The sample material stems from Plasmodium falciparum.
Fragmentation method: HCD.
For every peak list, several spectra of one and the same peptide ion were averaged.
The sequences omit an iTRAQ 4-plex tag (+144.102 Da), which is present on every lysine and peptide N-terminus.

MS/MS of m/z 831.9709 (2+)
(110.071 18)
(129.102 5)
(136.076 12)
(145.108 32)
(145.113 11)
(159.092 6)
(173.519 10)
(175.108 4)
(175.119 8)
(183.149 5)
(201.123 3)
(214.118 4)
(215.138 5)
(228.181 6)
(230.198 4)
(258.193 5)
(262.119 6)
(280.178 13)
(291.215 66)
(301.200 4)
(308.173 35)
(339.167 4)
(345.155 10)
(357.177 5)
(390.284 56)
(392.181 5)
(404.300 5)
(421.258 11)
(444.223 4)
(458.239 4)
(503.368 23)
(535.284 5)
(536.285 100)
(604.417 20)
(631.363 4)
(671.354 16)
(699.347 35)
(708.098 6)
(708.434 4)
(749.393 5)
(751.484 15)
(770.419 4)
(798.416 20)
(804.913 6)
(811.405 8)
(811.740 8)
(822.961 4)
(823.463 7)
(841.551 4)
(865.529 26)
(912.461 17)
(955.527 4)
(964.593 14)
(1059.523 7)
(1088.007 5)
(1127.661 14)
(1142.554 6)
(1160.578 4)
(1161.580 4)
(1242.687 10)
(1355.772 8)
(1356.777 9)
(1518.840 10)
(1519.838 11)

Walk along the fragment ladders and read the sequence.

Precursor m/z 831.9709 at 2+ works out to 1661.927 Da neutral mass.

From the C-terminus, the y series, with water plus one proton (19.018) as its origin:
y1 291.215: +272.197 = K(+144.10)
y2 390.284: +99.069 = V
y3 503.368: +113.084 = L/I
y4 604.417: +101.049 = T
y5 751.484: +147.067 = F
y6 865.529: +114.045 = N
y7 964.593: +99.064 = V
y8 1127.661: +163.068 = Y
y9 1242.687: +115.026 = D
y10 1355.772: +113.085 = L/I
From: last y ion; to: whole peptide (MH+); difference: 307.16 = Y with the terminal +144.10

b ladder (N-terminus first), start = proton (1.007):
b1 308.173: +307.166 = Y with the terminal +144.10
b2 421.258: +113.085 = L/I
b3 536.285: +115.027 = D
b4 699.347: +163.062 = Y
b5 798.416: +99.069 = V
b6 912.461: +114.045 = N
b7 1059.523: +147.062 = F
b8 1160.578: +101.055 = T
Last b ion to whole peptide (MH+, less water): 484.35 = an unread stretch

Record: peptide YLDYVNFTIVK, matched; mass 1661.927 Da, calculated. The steps do not tell L from I, so the letters chosen there are not shown by the ladders.

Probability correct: 0.99
Ion assignments: 136.076: imm. Y | 145.108: cleaved tag | 214.118: internal VN | 215.138: internal TI | 262.119: internal NF | 280.178: a1+ | 291.215: y1+ | 308.173: b1+ | 390.284: y2+ | 392.181: internal LDY | 421.258: b2+ | 503.368: y3+ | 536.285: b3+ | 604.417: y4+ | 671.354: a4+ | 699.347: b4+ | 751.484: y5+ | 770.419: a5+ | 798.416: b5+ | 822.961: precursor-H2O++ | 823.463: precursor-NH3++ | 865.529: y6+ | 912.461: b6+ | 964.593: y7+ | 1059.523: b7+ | 1127.661: y8+ | 1160.578: b8+ | 1161.580: b8+ 13C | 1242.687: y9+ | 1355.772: y10+ | 1356.777: y10+ 13C